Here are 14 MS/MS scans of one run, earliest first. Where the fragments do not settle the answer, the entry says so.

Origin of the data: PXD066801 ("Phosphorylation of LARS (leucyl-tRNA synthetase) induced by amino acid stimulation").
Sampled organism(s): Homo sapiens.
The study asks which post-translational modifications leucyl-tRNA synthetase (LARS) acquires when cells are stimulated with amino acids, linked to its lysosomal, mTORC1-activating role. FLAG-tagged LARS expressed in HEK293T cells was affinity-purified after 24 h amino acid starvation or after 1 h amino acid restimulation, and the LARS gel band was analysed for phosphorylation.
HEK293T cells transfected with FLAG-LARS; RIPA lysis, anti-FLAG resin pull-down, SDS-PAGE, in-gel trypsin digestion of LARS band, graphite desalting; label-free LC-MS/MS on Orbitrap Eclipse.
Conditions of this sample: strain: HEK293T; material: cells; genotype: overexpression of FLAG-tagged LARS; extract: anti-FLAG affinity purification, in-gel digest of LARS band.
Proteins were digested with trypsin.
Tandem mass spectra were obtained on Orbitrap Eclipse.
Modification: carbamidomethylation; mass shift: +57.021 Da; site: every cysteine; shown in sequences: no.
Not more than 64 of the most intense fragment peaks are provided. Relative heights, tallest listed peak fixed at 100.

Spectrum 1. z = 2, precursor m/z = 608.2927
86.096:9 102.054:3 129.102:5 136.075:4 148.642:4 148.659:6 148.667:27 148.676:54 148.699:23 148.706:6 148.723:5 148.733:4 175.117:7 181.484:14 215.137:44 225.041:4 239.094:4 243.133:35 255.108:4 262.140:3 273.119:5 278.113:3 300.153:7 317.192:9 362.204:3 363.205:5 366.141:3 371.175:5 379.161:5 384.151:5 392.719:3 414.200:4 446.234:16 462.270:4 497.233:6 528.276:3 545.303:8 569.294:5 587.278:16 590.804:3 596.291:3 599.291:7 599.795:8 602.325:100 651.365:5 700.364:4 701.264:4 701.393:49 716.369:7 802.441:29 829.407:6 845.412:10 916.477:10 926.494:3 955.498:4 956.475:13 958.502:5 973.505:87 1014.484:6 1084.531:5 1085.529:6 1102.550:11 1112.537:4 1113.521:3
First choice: CPIEGEGNIAR
Reliability: 0.55
Other possibilities: nothing close
Peak labels: 86.10 [imm. L/I], 102.05 [imm. E], 175.12 [y1], 371.18 [b3], 414.20 [y8-H2O++], 528.28 [y10++], 599.29 [parent-H2O++], 599.80 [parent-H2O++ 13C], 716.37 [y7], 845.41 [y8], 958.50 [y9]

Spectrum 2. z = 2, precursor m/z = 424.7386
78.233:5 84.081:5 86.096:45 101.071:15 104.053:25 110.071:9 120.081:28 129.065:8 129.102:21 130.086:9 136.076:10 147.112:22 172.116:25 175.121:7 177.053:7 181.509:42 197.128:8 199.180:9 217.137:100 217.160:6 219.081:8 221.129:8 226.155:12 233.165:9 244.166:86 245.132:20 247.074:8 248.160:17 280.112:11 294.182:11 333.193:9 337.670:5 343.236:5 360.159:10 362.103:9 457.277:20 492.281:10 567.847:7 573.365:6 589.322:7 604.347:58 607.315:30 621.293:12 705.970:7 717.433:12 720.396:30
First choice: MLFGGVPK
Reliability: 0.99
Other possibilities: nothing close
Peak labels: 84.08 [imm. K-NH3], 86.10 [imm. L/I], 104.05 [imm. M], 120.08 [imm. F], 129.10 [y1-H2O], 130.09 [y1-NH3], 147.11 [y1], 197.13 [int(VP)], 217.14 [a2], 226.16 [y2-H2O], 244.17 [y2], 245.13 [b2], 343.24 [y3], 457.28 [y5], 604.35 [y6], 717.43 [y7]

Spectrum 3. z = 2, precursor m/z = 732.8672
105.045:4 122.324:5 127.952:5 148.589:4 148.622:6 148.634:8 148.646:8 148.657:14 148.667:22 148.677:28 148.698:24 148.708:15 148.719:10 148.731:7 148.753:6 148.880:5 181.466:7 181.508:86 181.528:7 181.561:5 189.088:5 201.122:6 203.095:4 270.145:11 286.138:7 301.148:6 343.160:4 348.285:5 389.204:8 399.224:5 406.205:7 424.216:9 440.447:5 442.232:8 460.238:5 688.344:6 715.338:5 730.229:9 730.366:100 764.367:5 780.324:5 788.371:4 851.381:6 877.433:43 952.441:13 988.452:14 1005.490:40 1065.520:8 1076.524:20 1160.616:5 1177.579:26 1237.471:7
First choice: STVTAQFPGACGLR
Reliability: 0.90
Other possibilities: nothing close
Peak labels: 189.09 [b2], 201.12 [int(TV)], 270.15 [b3-H2O], 301.15 [int(TAQ)], 389.20 [b4], 442.23 [b5-H2O], 460.24 [b5], 730.37 [y7], 877.43 [y8], 988.45 [y9-NH3], 1005.49 [y9], 1076.52 [y10], 1177.58 [y11]

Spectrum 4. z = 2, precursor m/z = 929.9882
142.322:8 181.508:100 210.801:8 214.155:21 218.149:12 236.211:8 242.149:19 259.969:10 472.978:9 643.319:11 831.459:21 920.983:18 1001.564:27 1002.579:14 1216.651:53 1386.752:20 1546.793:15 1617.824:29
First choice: QIACGISQGLADNTVIAK
Reliability: 0.90
Other possibilities: nothing close
Peak labels: 214.16 [a2], 218.15 [y2], 242.15 [b2], 643.32 [b6], 831.46 [y8], 920.98 [parent-H2O++], 1001.56 [y10], 1216.65 [y12], 1386.75 [y14], 1546.79 [y15], 1617.82 [y16]

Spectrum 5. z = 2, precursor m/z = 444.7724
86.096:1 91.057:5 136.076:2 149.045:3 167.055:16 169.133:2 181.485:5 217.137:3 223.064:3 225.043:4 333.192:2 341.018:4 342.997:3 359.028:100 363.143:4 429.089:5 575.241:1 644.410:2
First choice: LMVVLWK
Reliability: 0.40
Other possibilities: nothing close
Peak labels: 86.10 [imm. L/I], 217.14 [a2], 333.19 [y2], 644.41 [y5]

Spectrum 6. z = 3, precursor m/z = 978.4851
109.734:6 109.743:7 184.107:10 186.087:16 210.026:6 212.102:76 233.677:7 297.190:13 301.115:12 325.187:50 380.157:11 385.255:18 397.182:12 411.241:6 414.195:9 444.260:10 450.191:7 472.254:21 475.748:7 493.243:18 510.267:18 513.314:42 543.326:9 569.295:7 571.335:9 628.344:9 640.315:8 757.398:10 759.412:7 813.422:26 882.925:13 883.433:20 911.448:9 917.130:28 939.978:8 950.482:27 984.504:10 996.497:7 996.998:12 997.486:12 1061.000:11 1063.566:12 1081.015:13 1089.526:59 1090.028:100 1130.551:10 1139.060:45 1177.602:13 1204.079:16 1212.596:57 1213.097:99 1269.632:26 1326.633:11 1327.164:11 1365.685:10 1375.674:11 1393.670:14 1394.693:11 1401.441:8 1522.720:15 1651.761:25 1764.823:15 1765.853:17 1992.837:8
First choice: ANPNIFVGENILEESENLHNADQPLR
Reliability: 0.99
Other possibilities: nothing close
Peak labels: 184.11 [int(NP-CO)], 186.09 [b2], 212.10 [int(NP)], 301.12 [int(GEN)], 325.19 [int(PNI)], 380.16 [b4-NH3], 385.26 [y3], 397.18 [b4], 414.20 [int(GENI)], 472.25 [int(PNIF)], 475.75 [y8++], 493.24 [b5-NH3], 510.27 [b5], 513.31 [y4], 628.34 [y5], 640.32 [b6-NH3], 813.42 [b8], 882.93 [y15++], 883.43 [y15++ 13C], 950.48 [y8], 996.50 [y17++], 997.00 [y17++ 13C], 1061.00 [b19++], 1063.57 [y9], 1081.02 [y19-NH3++], 1089.53 [y19++], 1090.03 [y19++ 13C], 1130.55 [y20-NH3++], 1139.06 [y20++], 1177.60 [y10], 1204.08 [y21-NH3++], 1212.60 [y21++], 1213.10 [y21++ 13C], 1365.69 [y24-H2O++], 1375.67 [y12-H2O], 1393.67 [y12], 1394.69 [b13-NH3], 1522.72 [y13], 1651.76 [y14], 1764.82 [y15]

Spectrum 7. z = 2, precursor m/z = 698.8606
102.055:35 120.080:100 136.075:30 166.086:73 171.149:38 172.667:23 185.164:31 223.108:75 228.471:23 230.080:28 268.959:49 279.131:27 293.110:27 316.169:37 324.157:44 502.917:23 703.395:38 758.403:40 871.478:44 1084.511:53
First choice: LSTAQSAVLMATGF
Reliability: 0.90
Other possibilities: nothing close
Peak labels: 120.08 [imm. F], 166.09 [y1], 223.11 [y2], 316.17 [int(LMA)], 324.16 [y3], 758.40 [b8], 871.48 [b9]

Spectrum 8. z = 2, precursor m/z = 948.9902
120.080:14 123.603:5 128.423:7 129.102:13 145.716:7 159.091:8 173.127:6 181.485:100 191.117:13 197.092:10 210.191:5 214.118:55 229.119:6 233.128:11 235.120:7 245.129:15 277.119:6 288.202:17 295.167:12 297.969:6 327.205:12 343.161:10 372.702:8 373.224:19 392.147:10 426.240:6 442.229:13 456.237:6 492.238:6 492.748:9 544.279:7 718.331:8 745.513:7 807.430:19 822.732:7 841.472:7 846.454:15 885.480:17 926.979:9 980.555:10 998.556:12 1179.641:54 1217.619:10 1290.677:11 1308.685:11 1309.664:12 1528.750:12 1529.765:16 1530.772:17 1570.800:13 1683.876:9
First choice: VNIDFEPFKPINTSLY
Reliability: 0.90
Other possibilities: nothing close
Peak labels: 120.08 [imm. F], 197.09 [b2-NH3], 214.12 [b2], 295.17 [y2], 327.21 [b3], 343.16 [int(NID)], 373.22 [int(PFK)], 392.15 [int(DFE)], 442.23 [b4], 718.33 [b6], 807.43 [y7], 1179.64 [y10], 1290.68 [y11-H2O], 1308.69 [y11], 1570.80 [y13], 1683.88 [y14]

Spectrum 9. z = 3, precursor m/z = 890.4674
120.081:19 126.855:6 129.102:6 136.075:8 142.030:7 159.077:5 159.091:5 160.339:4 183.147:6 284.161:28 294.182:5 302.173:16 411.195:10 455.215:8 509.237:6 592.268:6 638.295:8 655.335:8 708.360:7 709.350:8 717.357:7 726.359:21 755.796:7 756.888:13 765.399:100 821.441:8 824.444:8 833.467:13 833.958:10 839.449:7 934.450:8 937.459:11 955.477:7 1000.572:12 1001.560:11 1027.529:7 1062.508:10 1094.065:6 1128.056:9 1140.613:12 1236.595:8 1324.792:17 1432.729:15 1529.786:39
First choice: STLLPGANAMLAPPEGQTVLDGLEFK
Reliability: 0.90
Other possibilities: nothing close
Peak labels: 120.08 [imm. F], 129.10 [y1-H2O], 284.16 [b3-H2O], 294.18 [y2], 302.17 [b3], 509.24 [int(PPEGQ)], 708.36 [y6], 756.89 [y14-NH3++], 765.40 [y14++], 821.44 [y7], 1140.61 [b12], 1432.73 [y13], 1529.79 [y14]

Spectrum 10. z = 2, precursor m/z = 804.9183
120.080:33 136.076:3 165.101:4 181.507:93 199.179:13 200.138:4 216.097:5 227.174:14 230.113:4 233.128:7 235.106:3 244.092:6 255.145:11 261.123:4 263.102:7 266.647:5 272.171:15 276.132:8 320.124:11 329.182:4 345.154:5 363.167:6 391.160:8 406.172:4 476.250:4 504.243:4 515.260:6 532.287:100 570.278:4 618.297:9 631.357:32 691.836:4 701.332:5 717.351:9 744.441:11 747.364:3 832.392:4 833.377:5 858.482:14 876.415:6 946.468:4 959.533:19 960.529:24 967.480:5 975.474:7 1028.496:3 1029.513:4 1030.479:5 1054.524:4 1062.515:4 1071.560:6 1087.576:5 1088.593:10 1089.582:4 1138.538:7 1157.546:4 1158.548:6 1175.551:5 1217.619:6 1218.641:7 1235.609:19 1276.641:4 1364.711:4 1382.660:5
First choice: LIFPYVELDLHSY
Reliability: 0.95
Other possibilities: nothing close
Peak labels: 120.08 [imm. F], 136.08 [imm. Y], 199.18 [a2], 227.17 [b2], 406.17 [y3], 618.30 [y10++], 691.84 [y11++], 747.36 [y6], 876.42 [y7], 975.47 [y8], 1138.54 [y9], 1382.66 [y11]

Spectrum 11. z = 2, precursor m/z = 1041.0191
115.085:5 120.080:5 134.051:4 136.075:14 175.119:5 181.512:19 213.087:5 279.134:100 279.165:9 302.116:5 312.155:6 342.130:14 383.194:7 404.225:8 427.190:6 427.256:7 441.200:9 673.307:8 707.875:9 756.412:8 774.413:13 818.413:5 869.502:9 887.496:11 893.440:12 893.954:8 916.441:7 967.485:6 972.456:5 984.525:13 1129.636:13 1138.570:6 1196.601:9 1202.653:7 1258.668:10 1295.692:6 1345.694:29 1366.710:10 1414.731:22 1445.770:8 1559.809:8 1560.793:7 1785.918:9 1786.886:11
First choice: LVVDLTDIDPDVAYSSVPY
Reliability: 0.90
Other possibilities: nothing close
Peak labels: 136.08 [imm. Y], 279.13 [y2], 312.16 [int(PDV)], 383.19 [int(PDVA)], 427.26 [b4], 441.20 [int(DIDP)], 756.41 [b7], 869.50 [b8], 984.53 [b9], 1196.60 [b11], 1366.71 [b13]

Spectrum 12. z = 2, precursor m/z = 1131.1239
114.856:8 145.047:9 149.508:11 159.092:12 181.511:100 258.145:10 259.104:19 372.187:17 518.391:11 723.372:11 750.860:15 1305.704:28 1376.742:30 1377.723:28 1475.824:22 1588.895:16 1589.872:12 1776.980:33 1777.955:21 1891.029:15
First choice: NSGLLSTLVADLQLIDFEGKK
Reliability: 0.90
Other possibilities: nothing close
Peak labels: 258.15 [int(SGL)], 259.10 [b3], 372.19 [b4], 723.37 [y6], 1305.70 [y11], 1376.74 [y12], 1475.82 [y13], 1588.90 [y14], 1776.98 [y16]

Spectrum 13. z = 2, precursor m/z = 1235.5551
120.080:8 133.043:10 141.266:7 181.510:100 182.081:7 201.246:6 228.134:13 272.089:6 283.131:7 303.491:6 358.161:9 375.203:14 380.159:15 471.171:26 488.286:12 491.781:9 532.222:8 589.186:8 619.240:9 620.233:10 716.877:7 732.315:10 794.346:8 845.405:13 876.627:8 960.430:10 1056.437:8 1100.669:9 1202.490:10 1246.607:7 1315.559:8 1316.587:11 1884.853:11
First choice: FYCLPDNYEIIDSSLEDITY
Reliability: 0.90
Other possibilities: nothing close
Peak labels: 120.08 [imm. F], 133.04 [imm. C(cam)], 182.08 [y1], 283.13 [y2], 471.17 [b3], 1202.49 [b9], 1315.56 [b10]

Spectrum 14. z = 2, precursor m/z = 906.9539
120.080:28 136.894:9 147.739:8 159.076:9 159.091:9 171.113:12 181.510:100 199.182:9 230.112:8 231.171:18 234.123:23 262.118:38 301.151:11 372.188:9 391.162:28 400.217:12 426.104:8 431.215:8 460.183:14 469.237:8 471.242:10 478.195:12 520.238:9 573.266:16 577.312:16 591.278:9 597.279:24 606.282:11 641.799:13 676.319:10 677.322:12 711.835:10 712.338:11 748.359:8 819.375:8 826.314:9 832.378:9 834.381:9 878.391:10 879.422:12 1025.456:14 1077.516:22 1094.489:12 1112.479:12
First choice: NFESLSEAFSVASAAAVL
Reliability: 0.90
Other possibilities: nothing close
Peak labels: 120.08 [imm. F], 230.11 [int(ASA)], 231.17 [y2], 234.12 [a2], 262.12 [b2], 301.15 [int(ASAA)], 391.16 [b3], 460.18 [b4-H2O], 478.20 [b4], 573.27 [b5-H2O], 591.28 [b5], 878.39 [b8], 1025.46 [b9], 1094.49 [b10-H2O]